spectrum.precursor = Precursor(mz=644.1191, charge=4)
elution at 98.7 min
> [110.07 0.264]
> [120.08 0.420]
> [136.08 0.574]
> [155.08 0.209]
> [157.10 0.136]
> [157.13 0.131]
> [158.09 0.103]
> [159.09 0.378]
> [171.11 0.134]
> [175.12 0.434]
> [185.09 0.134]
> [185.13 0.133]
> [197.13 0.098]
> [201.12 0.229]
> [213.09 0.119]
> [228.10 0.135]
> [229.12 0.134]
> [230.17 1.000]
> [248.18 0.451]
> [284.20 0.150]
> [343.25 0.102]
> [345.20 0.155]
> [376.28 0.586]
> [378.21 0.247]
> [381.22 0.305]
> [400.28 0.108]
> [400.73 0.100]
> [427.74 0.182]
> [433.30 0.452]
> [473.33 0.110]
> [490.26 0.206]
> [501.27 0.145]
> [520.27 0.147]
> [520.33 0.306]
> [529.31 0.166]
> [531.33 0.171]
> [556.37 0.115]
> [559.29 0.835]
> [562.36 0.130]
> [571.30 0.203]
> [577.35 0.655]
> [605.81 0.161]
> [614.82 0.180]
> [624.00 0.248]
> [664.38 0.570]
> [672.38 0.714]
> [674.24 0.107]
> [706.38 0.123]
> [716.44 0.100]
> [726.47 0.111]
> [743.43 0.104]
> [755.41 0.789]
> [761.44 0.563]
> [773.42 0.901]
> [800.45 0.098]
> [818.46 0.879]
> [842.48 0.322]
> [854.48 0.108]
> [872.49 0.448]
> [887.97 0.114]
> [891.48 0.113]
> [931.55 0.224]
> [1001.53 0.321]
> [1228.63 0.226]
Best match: [+229.1629]-DVDLTVETGSLVALLGPSGSGK[+229.1629] (99%)
Mods: a TMT 6/10/11-plex tag on the N-terminus and a TMT 6/10/11-plex tag on K22; Error: +4.2 ppm; Share of listed intensity explained: 66%; Backbone bonds with an ion: 14 of 21; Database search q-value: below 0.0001; Protein: Sulfate/thiosulfate import ATP-binding protein CysA (cysA, P14788); Measured neutral mass: 2572.447 Da; Stretches of unproven order: V2-D3, T8-L14
Explained peaks: y1 = 376.28, y2 = 433.30, y3 = 520.33, y4 = 577.35, y5 = 664.38, y6 = 761.44, y6^2 = 381.22, y7 = 818.46, y8 = 931.55, b1 = 345.20, b3 = 559.29, b4 = 672.38, b5 = 773.42, b6 = 872.49, b7 = 1001.53, y6-H2O = 743.43, y7-H2O = 800.45, y7-H2O^2 = 400.73, y16-H2O^2 = 842.48, b5-H2O = 755.41, b6-H2O = 854.48, b10-H2O = 1228.63, int(GP) = 155.08, int(PS-CO) = 157.10, int(AL-CO) = 157.13, int(VA) = 171.11, int(PS) = 185.09, int(AL) = 185.13, int(TV) = 201.12, int(DL) = 229.12, int(LVA) = 284.20, cleaved tag = 230.17

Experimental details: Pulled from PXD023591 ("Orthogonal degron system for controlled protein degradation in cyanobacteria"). The sample is from Synechococcus elongatus PCC 7942 = FACHB-805. For digestion, trypsin was used.